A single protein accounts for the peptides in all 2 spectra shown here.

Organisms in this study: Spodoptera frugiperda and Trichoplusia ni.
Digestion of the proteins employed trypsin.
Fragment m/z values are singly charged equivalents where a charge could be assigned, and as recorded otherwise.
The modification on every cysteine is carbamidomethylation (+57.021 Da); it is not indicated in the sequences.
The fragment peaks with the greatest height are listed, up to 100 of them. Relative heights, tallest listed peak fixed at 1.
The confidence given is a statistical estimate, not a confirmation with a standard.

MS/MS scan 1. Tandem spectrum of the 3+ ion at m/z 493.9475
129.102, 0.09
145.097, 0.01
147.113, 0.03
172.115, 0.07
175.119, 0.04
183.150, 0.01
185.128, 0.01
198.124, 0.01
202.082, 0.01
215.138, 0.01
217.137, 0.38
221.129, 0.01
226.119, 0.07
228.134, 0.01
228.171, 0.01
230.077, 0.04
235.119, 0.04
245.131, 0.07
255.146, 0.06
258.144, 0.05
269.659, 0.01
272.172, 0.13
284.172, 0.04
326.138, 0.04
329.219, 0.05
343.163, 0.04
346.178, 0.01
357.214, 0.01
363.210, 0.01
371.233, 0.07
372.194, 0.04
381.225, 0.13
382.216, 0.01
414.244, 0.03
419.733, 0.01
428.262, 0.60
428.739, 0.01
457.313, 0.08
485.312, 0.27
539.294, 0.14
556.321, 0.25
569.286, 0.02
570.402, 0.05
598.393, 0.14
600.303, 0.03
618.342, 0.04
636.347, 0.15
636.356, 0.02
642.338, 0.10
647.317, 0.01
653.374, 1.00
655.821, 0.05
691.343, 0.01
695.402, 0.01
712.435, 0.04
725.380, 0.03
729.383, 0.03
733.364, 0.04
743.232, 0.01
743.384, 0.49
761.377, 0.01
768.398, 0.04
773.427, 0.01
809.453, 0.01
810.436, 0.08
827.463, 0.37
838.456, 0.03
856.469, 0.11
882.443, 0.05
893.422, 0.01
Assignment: KVTGVINDPQGVPR
Match confidence: 0.99
Runners-up: n/a
Annotated peaks: 653.374 [y6], 428.262 [y4], 827.463 [b8], 485.312 [b5], 556.321 [y5], 636.347 [y6-NH3], 539.294 [y5-NH3], 598.393 [b6], 272.172 [y2], 457.313 [a5], 810.436 [b8-NH3], 226.119 [int PQ], 255.146 [y2-NH3], 882.443 [y8], 570.402 [a6], 258.144 [int VTG], 329.219 [b3], 343.163 [int IND], 712.435 [b7], 175.119 [y1], 768.398 [y7], 230.077 [int ND], 198.124 [int PQ-CO], 228.171 [b2], 357.214 [int VTGV], 228.134 [int IN], 809.453 [b8-H2O], 202.082 [int ND-CO]

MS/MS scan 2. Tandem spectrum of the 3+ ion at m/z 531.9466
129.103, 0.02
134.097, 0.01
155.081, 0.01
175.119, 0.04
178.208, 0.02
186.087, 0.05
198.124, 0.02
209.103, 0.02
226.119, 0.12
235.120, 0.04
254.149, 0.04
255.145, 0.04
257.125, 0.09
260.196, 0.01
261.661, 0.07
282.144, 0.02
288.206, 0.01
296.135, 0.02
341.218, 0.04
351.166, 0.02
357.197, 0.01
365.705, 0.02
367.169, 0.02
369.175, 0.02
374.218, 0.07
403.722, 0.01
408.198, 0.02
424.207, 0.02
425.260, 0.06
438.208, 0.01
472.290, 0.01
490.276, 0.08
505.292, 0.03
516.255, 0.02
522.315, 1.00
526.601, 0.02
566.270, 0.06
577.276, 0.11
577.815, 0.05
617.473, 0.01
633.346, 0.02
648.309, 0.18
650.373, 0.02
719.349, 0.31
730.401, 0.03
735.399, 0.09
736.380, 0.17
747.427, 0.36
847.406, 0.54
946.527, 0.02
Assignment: [-17.0265]-QAVSAHAAQPQPHLR
Match confidence: 0.99
Runners-up: n/a
Annotated peaks: 522.315 [y4], 847.406 [b9], 747.427 [y6], 719.349 [b8], 648.309 [b7], 226.119 [int QP], 577.276 [b6], 261.661 [y4++], 374.218 [y6++], 425.260 [y3], 577.815 [y10++], 235.120 [int PH], 254.149 [a3], 175.119 [y1], 730.401 [y6-NH3], 505.292 [y4-NH3], 282.144 [b3], 633.346 [y5-NH3], 650.373 [y5], 198.124 [int QP-CO], 408.198 [int HAAQ], 209.103 [int AH], 946.527 [y8], 369.175 [b4], 351.166 [b4-H2O], 424.207 [b9++], 296.135 [int SAH], 365.705 [y6-NH3++], 288.206 [y2], 155.081 [a2]

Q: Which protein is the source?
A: Oxysterol-binding protein 1 isoform X1 (LOC113496964, A0A7E5VVM3, Trichoplusia ni).

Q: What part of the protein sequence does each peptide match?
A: KVTGVINDPQGVPR (606-619), QAVSAHAAQPQPHLR (749-763).

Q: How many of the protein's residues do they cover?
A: Sequence coverage is 4% (29 of 786 residues).